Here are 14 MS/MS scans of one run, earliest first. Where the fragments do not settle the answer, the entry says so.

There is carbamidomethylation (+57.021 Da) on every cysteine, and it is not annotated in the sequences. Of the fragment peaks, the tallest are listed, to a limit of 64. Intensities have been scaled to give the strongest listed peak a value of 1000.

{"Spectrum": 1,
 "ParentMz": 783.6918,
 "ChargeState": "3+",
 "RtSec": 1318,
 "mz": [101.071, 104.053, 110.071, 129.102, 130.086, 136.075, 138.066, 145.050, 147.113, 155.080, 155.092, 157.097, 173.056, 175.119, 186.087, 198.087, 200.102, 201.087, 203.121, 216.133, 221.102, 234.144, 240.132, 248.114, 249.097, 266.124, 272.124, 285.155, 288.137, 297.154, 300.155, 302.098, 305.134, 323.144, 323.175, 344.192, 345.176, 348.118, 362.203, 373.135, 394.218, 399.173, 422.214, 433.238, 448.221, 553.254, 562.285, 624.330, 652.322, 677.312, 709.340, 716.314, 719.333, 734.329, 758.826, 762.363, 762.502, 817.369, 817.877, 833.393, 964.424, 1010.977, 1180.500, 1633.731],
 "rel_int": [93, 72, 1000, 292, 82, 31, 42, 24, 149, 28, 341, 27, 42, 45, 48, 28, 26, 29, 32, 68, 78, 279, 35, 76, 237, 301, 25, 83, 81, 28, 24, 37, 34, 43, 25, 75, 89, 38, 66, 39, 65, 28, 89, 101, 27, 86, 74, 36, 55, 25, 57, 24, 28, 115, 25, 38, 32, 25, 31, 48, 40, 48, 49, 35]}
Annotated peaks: 147.113 = y1 +K, 234.144 = y2 +S, 362.203 = y3 +Q, 433.238 = y4 +A, 562.285 = y5 +E, 677.312 = y6 +D, 734.329 = y7 +G, 833.393 = y8 +V, 1180.500 = y11 +D[-18.0106]SY, 964.424 = y18 2+, 266.124 = b2 +HQ, 323.144 = b3 +G, 422.214 = b4 +V, 553.254 = b5 +M, 652.322 = b6 +V, 709.340 = b7 +G, 758.826 = b14 2+, 129.102 = y1-H2O, 130.086 = y1-NH3, 216.133 = y2-H2O, 344.192 = y3-H2O, 345.176 = y3-NH3, 716.314 = y7-H2O, 1633.731 = y16-CH4SO, 248.114 = b2-H2O, 249.097 = b2-NH3, 305.134 = b3-H2O, 394.218 = a4, 624.330 = a6, 157.097 = int(GV), 173.056 = int(GD), 186.087 = int(QG), 200.102 = int(AQ), 201.087 = int(EA), 272.124 = int(VGD), 285.155 = int(QGV), 288.137 = int(GVM), 302.098 = int(GDE), 348.118 = int(D[-18.0106]SY), 373.135 = int(GDEA), 101.071 = Imm-Q, 104.053 = Imm-M, 110.071 = Imm-H, 136.075 = Imm-Y
Possible peptides: {"HQGVMVGM[+15.9949]GQKD[-18.0106]SYVGDEAQSK": 0.65, "HQGVMVGM[+15.9949]GQKDS[-18.0106]YVGDEAQSK": 0.25}

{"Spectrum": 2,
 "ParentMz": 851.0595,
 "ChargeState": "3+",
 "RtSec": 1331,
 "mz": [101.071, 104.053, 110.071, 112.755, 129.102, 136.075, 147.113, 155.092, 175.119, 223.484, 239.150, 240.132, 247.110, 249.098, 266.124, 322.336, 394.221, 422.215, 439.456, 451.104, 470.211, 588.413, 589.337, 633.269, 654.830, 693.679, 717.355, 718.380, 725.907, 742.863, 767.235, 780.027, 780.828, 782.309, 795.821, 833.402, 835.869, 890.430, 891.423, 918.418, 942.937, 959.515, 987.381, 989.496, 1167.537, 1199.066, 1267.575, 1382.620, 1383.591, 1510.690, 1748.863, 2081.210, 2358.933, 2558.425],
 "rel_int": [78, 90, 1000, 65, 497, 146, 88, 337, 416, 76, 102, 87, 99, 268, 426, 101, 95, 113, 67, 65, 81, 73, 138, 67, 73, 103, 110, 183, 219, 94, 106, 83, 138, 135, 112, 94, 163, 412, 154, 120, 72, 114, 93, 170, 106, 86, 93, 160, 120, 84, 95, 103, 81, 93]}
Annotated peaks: 175.119 = y1 +R, 589.337 = y5, 718.380 = y6 +E, 833.402 = y7 +D, 890.430 = y8 +G, 989.496 = y9 +V, 1267.575 = y11 +S[+27.9949]Y, 1382.620 = y12 +D, 1510.690 = y13 +K, 266.124 = b2 +HQ, 422.215 = b4 +GV, 1199.066 = y22-NH3 2+, 249.098 = b2-NH3, 394.221 = a4, 247.110 = int(VM[+15.9949]), 101.071 = Imm-Q, 104.053 = Imm-M, 110.071 = Imm-H, 136.075 = Imm-Y
Possible peptides: {"HQGVM[+15.9949]VGMGQKDS[+27.9949]YVGDEAQSKR": 0.45, "HQGVMVGM[+15.9949]GQKDS[+27.9949]YVGDEAQSKR": 0.40}

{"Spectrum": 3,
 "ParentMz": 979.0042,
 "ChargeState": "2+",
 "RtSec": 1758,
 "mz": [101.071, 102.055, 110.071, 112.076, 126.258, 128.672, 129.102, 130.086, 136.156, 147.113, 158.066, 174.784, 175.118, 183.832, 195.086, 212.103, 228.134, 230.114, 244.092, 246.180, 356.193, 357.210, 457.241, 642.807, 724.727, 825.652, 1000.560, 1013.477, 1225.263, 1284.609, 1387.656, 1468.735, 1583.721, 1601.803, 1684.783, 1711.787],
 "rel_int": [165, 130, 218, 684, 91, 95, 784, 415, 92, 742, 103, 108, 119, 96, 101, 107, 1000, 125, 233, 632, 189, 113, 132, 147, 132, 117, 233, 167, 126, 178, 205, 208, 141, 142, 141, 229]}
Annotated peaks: 147.113 = y1 +K, 246.180 = y2 +V, 1387.656 = y12, 1601.803 = y14 +TL, 228.134 = b2 +[+27.9949]-AK, 356.193 = b3 +Q, 457.241 = b4 +T, 1284.609 = b11, 642.807 = b11 2+, 1468.735 = b13 +LA, 129.102 = y1-H2O, 130.086 = y1-NH3, 357.210 = y3-H2O, 212.103 = int(QT-H2O), 230.114 = int(QT), 244.092 = int(EN), 101.071 = Imm-Q, 102.055 = Imm-E
Possible peptides: {"[+27.9949]-AKQTLENERGELANEVK": 0.75, "AK[+27.9949]QTLENERGELANEVK": 0.10}

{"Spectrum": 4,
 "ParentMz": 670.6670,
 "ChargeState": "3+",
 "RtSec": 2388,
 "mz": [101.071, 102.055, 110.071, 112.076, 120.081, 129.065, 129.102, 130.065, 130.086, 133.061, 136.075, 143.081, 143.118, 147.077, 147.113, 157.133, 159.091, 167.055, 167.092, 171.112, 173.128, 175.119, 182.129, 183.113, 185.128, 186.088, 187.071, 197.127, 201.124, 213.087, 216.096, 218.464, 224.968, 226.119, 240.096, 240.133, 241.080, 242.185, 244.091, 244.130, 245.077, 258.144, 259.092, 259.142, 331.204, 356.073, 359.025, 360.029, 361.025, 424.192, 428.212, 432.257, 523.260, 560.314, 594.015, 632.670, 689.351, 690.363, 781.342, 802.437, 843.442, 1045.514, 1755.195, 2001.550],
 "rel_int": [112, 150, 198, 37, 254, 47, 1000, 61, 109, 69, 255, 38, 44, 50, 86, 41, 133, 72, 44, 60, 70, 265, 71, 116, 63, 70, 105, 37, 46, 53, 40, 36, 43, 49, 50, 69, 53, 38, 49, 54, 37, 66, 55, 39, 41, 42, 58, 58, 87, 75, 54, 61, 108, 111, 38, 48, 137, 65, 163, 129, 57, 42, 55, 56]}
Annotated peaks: 175.119 = y1 +R, 331.204 = y2 +K[+27.9949], 432.257 = y3 +T, 560.314 = y4 +Q, 689.351 = y5 +E, 802.437 = y6 +L, 1045.514 = y8 +DQ, 424.192 = b4, 523.260 = b5 +V, 781.342 = b7 +EE, 428.212 = int(QAVE), 101.071 = Imm-Q, 102.055 = Imm-E, 110.071 = Imm-H
Possible peptides: {"HSQAVEELADQLEQTK[+27.9949]R": 0.80, "HSQAVEELADQLEQT[+27.9949]KR": 0.05}

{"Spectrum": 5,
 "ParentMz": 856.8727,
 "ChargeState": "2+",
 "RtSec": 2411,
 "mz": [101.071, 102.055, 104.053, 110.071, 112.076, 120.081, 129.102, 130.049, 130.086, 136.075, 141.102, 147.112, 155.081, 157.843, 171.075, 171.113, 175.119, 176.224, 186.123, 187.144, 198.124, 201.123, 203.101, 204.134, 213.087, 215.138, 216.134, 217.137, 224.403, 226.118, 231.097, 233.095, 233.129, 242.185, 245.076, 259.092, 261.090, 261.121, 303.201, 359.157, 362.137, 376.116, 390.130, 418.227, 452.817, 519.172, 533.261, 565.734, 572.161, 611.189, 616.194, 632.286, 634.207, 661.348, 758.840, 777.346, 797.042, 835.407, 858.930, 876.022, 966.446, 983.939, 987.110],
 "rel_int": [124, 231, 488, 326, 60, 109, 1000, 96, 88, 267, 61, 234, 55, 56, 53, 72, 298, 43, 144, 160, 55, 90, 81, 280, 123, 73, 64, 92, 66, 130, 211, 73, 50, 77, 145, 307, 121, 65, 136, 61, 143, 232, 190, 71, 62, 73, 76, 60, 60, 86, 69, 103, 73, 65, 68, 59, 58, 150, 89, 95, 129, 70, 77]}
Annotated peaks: 147.112 = y1 +K, 204.134 = y2 +G, 303.201 = y3 +V, 418.227 = y4 +D, 533.261 = y5 +D, 661.348 = y6 +K, 835.407 = y8 +SS, 966.446 = y9 +M, 130.049 = b1 +[+27.9949]-T, 259.092 = b2 +E, 390.130 = b3 +M, 519.172 = b4 +E, 634.207 = b5 +D, 129.102 = y1-H2O, 130.086 = y1-NH3, 186.123 = y2-H2O, 616.194 = b5-H2O, 102.055 = a1, 231.097 = a2, 362.137 = a3, 359.157 = int(KDD), 376.116 = int(MED), 104.053 = Imm-M
Possible peptides: {"[+27.9949]-TEMEDLMSSKDDVGK": 0.80}

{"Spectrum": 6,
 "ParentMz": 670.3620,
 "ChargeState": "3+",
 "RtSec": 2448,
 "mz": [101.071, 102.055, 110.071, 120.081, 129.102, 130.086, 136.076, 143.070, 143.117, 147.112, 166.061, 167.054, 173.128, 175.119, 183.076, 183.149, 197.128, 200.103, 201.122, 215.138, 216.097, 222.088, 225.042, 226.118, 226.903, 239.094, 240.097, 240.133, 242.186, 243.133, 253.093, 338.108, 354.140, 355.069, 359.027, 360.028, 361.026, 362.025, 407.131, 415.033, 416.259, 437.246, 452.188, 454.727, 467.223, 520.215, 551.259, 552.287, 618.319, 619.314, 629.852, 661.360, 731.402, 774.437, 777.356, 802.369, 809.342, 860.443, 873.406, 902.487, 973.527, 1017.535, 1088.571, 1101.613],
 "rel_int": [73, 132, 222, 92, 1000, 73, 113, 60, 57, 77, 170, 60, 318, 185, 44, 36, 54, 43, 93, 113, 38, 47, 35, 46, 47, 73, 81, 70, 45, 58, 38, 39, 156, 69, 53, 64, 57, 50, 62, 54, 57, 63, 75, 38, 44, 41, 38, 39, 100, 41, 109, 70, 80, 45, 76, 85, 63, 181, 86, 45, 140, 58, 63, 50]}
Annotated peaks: 175.119 = y1 +R, 618.319 = y5, 731.402 = y6 +I, 860.443 = y7 +E, 973.527 = y8 +I, 1101.613 = y9 +K, 166.061 = b1 +[+27.9949]-H, 338.108 = b3 +GD, 454.727 = b8 2+, 407.131 = b4-H2O, 520.215 = b5-H2O, 777.356 = b7-H2O, 102.055 = Imm-E, 110.071 = Imm-H
Possible peptides: {"[+27.9949]-HGDSLKEIKIEISELNR": 0.90}
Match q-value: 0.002

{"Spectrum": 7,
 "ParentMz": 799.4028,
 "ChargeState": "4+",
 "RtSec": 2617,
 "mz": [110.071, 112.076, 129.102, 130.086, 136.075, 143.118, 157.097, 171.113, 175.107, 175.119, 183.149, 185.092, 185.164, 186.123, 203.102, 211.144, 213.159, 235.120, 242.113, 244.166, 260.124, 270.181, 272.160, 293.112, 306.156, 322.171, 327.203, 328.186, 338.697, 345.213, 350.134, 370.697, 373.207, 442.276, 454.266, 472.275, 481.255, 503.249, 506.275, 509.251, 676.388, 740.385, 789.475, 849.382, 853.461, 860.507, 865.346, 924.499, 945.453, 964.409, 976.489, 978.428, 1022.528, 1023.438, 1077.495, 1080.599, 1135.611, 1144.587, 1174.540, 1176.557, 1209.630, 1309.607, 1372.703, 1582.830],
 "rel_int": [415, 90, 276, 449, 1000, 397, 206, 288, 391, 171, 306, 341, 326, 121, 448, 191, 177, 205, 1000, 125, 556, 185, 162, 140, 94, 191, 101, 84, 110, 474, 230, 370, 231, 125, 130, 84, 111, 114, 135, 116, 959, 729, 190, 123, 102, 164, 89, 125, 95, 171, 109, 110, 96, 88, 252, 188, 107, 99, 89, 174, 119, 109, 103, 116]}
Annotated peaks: nothing assigned
Possible peptides: no reliable match

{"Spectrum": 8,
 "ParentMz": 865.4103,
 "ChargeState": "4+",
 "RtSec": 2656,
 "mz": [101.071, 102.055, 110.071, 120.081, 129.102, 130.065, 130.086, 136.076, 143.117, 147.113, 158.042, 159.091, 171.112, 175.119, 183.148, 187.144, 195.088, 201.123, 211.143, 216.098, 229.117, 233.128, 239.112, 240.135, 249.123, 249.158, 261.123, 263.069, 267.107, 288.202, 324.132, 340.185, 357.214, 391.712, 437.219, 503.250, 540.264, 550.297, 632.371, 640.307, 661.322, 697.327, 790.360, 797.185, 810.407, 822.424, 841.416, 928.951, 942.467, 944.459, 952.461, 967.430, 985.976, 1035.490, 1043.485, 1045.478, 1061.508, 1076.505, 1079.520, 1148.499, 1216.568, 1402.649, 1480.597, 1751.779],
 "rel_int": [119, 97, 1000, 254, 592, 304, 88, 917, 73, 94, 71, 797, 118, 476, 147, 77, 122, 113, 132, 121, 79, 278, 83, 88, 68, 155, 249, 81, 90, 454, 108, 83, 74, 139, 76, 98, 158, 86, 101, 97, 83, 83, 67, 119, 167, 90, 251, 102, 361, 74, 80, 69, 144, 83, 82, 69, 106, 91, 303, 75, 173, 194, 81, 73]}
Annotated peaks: 175.119 = y1 +R, 288.202 = y2 +L, 841.416 = y6, 942.467 = y7 +T, 1079.520 = y8 +H, 540.264 = y8 2+, 1216.568 = y9 +H, 1402.649 = y10 +W, 822.424 = y12 2+ +KI, 952.461 = y14 2+ +ME, 261.123 = b2 +YP, 503.250 = b4 +IE, 640.307 = b5 +H, 697.327 = b6 +G, 810.407 = b7 +I, 1061.508 = y8-H2O, 233.128 = a2, 143.117 = int(GI-CO), 171.112 = int(GI), 183.148 = int(PI-CO), 195.088 = int(HG), 211.143 = int(PI), 216.098 = int(TN), 239.112 = int(HT), 249.123 = int(TF), 267.107 = int(EH), 324.132 = int(EHG), 340.185 = int(PIE), 102.055 = Imm-E, 110.071 = Imm-H, 120.081 = Imm-F, 136.076 = Imm-Y, 159.091 = Imm-W
Possible peptides: {"YPIEHGIITNWDDMEKIWHHTFYNELR with an M+1 precursor": 0.90}

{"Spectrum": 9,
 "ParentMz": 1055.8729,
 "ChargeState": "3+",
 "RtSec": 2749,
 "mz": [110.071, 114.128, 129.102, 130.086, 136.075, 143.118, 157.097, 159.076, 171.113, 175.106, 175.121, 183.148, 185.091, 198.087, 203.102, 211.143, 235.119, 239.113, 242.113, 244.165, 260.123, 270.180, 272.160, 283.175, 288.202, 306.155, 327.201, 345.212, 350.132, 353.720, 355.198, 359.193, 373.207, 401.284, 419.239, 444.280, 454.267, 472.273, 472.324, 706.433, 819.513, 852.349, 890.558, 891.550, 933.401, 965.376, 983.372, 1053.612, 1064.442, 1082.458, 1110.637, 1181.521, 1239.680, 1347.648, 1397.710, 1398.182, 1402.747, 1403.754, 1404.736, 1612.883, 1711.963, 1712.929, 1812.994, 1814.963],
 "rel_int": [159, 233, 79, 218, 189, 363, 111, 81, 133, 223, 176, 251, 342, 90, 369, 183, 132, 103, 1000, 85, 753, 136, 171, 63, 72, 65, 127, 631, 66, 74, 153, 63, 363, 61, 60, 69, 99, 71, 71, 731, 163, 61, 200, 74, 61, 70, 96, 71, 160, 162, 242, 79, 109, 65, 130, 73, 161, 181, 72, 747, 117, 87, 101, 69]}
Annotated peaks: 175.121 = y1 +R, 288.202 = y2 +L, 401.284 = y3 +I, 472.324 = y4 +A, 706.433 = y6 +PH, 353.720 = y6 2+, 819.513 = y7 +L, 890.558 = y8 +A, 1053.612 = y9 +Y, 1110.637 = y10 +G, 1239.680 = y11 +E, 1402.747 = y12 +Y, 1612.883 = y14 +PI, 1711.963 = y15 +V, 1812.994 = y16 +T, 203.102 = b2 +TT, 260.123 = b3 +G, 373.207 = b4 +I, 472.273 = b5 +V, 1347.648 = b26 2+, 345.212 = y6-NH3 2+, 185.091 = b2-H2O, 242.113 = b3-H2O, 355.198 = b4-H2O, 454.267 = b5-H2O, 175.106 = a2, 444.280 = a5, 129.102 = int(GV-CO), 143.118 = int(GI-CO), 157.097 = int(GV), 159.076 = int(TG), 171.113 = int(GI), 183.148 = int(PI-CO), 211.143 = int(PI), 235.119 = int(PH), 239.113 = int(TH), 270.180 = int(GIV), 272.160 = int(TGI), 306.155 = int(PHA), 350.132 = int(YEG), 419.239 = int(ALPH), 110.071 = Imm-H, 136.075 = Imm-Y, 1403.754 = y12 13C
Possible peptides: {"TTGIVMD[-18.0106]SGDGVTHTVPIYEGYALPHAILR": 0.30, "TTGIVMDSGD[-18.0106]GVTHTVPIYEGYALPHAILR": 0.30, "TTGIVMDS[-18.0106]GDGVTHTVPIYEGYALPHAILR": 0.10, "TTGIVMDSGDGVT[-18.0106]HTVPIYEGYALPHAILR": 0.10}

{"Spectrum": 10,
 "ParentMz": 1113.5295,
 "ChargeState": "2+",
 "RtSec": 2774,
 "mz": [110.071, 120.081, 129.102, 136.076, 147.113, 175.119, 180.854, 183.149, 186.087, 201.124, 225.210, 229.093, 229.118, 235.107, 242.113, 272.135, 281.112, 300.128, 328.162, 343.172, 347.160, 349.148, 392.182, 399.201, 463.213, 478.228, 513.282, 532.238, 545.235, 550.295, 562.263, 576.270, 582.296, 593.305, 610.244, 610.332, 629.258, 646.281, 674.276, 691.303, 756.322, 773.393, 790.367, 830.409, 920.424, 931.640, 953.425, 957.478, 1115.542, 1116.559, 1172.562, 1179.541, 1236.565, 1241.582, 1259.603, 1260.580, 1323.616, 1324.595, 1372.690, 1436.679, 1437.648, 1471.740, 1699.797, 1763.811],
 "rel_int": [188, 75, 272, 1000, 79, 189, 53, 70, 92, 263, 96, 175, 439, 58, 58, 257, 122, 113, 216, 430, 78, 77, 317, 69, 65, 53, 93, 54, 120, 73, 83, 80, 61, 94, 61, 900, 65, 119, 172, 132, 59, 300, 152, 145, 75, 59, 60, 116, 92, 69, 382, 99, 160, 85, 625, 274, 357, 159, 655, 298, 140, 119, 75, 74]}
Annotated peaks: 175.119 = y1 +R, 272.135 = y2 +D[-18.0106], 343.172 = y3 +A, 513.282 = y5 +GI, 610.332 = y6 +P, 773.393 = y7 +Y, 920.424 = y8 +M[+15.9949], 1179.541 = y11 +GTT, 1236.565 = y12 +G, 1323.616 = y13 +S, 1436.679 = y14 +L, 1763.811 = y17 +NNV, 229.118 = b2 +DL, 392.182 = b3 +Y, 463.213 = b4 +A, 691.303 = b6 +NN, 790.367 = b7 +V, 593.305 = y6-NH3, 957.478 = y9-CH4SO, 1115.542 = y11-CH4SO, 1172.562 = y12-CH4SO, 1259.603 = y13-CH4SO, 1372.690 = y14-CH4SO, 674.276 = b6-NH3, 201.124 = a2, 186.087 = int(AN), 229.093 = int(NN), 235.107 = int(YA), 300.128 = int(ANN), 328.162 = int(NNV), 349.148 = int(YAN), 399.201 = int(ANNV), 136.076 = Imm-Y
Possible peptides: {"DLYANNVLSGGTTM[+15.9949]YPGIAD[-18.0106]R": 0.90}
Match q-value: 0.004

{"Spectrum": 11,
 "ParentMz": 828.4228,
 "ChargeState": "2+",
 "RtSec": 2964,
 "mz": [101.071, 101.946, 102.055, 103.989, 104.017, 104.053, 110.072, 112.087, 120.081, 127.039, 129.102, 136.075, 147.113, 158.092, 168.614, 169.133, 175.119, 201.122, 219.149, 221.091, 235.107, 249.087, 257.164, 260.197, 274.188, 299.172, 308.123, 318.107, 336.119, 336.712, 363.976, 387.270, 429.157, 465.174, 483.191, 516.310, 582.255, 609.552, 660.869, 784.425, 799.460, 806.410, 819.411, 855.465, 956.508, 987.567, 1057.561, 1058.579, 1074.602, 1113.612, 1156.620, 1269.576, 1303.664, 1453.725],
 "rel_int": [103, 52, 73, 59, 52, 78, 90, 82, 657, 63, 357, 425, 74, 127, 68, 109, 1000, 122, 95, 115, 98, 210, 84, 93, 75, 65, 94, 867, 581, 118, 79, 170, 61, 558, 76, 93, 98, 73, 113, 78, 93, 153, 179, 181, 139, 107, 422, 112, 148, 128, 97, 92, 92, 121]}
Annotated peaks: 175.119 = y1 +R, 274.188 = y2 +V, 387.270 = y3 +I, 516.310 = y4 +E, 1074.602 = y9, 660.869 = y11 2+ +FV, 249.087 = b2 +[+27.9949]-GY, 336.119 = b3 +S, 483.191 = b4 +F, 582.255 = b5 +V, 1269.576 = b11, 158.092 = y1-NH3, 257.164 = y2-NH3, 784.425 = y6-NH3, 855.465 = y7-NH3, 956.508 = y8-NH3, 1057.561 = y9-NH3, 1156.620 = y10-NH3, 318.107 = b3-H2O, 465.174 = b4-H2O, 221.091 = a2, 308.123 = a3, 819.411 = prec-H2O 2+, 201.122 = int(VT), 235.107 = int(SF), 102.055 = Imm-E, 112.087 = Imm-R-NH3, 120.081 = Imm-F, 136.075 = Imm-Y
Possible peptides: {"[+27.9949]-GYSFVTTAEREIVR": 0.90}
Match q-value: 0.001

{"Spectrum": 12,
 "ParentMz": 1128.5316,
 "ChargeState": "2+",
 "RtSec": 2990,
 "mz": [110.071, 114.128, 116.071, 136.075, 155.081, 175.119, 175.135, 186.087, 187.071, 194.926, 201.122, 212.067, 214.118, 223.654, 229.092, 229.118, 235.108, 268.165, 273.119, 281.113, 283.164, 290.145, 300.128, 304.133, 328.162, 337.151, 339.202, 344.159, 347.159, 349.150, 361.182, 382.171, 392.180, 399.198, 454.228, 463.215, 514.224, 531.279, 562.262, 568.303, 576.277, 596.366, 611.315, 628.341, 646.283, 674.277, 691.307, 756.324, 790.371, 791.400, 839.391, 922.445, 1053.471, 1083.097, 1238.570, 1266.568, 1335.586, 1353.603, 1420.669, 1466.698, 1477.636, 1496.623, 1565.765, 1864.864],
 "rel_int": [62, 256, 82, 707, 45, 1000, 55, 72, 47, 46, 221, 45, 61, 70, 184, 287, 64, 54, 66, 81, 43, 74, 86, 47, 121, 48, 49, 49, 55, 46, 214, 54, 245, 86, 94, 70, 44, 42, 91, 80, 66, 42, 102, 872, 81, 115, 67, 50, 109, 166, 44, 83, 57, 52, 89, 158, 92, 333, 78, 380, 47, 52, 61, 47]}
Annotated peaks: 175.119 = y1 +R, 290.145 = y2 +D, 361.182 = y3 +A, 531.279 = y5 +GI, 628.341 = y6 +P, 791.400 = y7 +Y, 922.445 = y8 +M, 1266.568 = y12, 1353.603 = y13 +S, 1466.698 = y14 +L, 1565.765 = y15 +V, 1864.864 = y18 +ANN, 229.118 = b2 +DL, 392.180 = b3 +Y, 463.215 = b4 +A, 691.307 = b6 +NN, 790.371 = b7 +V, 273.119 = y2-NH3, 344.159 = y3-NH3, 611.315 = y6-NH3, 1335.586 = y13-H2O, 674.277 = b6-NH3, 201.122 = a2, 155.081 = int(PG), 186.087 = int(AN), 187.071 = int(GT[+27.9949]), 214.118 = int(NV), 229.092 = int(NN), 235.108 = int(YA), 268.165 = int(PGI), 300.128 = int(ANN), 328.162 = int(NNV), 339.202 = int(PGIA), 349.150 = int(YAN), 399.198 = int(ANNV), 454.228 = int(PGIAD), 136.075 = Imm-Y
Possible peptides: {"DLYANNVLSGGT[+27.9949]TMYPGIADR": 0.40, "DLYANNVLSGGTT[+27.9949]MYPGIADR": 0.40, "DLYANNVLS[+27.9949]GGTTMYPGIADR": 0.10}

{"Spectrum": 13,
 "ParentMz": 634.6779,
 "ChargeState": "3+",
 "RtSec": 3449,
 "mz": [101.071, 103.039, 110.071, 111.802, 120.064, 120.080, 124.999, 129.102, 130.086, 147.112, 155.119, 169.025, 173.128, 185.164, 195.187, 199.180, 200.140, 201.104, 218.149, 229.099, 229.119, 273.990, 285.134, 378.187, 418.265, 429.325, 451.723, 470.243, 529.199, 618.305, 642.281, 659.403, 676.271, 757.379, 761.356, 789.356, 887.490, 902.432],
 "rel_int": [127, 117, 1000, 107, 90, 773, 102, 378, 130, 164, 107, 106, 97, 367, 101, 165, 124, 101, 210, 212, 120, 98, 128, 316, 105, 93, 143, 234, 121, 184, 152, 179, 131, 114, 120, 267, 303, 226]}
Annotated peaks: nothing assigned
Possible peptides: no reliable match

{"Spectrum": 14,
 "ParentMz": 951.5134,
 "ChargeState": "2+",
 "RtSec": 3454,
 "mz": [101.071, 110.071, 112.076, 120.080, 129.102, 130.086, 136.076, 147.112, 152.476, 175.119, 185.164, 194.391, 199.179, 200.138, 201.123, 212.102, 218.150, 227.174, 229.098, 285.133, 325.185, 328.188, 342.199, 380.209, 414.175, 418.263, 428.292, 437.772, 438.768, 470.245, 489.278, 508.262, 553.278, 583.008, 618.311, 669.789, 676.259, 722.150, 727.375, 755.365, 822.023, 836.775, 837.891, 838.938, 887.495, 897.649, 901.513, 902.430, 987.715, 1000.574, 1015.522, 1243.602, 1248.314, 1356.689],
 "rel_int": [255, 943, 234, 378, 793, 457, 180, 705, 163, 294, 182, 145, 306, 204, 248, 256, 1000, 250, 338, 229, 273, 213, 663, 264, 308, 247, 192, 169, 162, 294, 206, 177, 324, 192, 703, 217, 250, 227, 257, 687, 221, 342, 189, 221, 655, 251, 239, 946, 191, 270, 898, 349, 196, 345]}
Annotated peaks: nothing assigned
Possible peptides: no reliable match

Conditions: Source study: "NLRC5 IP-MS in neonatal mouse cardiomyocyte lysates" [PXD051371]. This sample is of Mus musculus origin. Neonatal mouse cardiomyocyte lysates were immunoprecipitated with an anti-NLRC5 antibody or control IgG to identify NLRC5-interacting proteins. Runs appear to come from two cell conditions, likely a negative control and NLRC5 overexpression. The protein sample was treated with trypsin for digestion. MS2 spectra: HCD, acquired on Q Exactive HF.